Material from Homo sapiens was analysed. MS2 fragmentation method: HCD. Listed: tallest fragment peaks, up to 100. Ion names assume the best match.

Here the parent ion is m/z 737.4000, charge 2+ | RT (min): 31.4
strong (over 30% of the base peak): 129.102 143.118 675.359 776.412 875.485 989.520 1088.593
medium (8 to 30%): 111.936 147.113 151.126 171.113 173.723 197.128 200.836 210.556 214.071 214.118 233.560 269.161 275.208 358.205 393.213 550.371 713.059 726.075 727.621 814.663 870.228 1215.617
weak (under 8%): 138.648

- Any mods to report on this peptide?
  No.

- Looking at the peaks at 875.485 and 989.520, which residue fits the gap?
  Delta = 114.035; match: asparagine (N) (residue mass 114.043).

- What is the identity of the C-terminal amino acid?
  K (lysine).

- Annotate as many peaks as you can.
  y1 +K	147.11
y2 +K	275.21
y6	675.36
y7 +T	776.41
y8 +V	875.49
y9 +N	989.52
y10 +V	1088.59
b2 +GI	171.11
y1-H2O	129.10
y12-NH3	1215.62
a2	143.12
internal VN	214.12

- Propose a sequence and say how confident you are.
  GIAGSVNVTGDEVKK (confidence 99%)

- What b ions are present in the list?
  b2.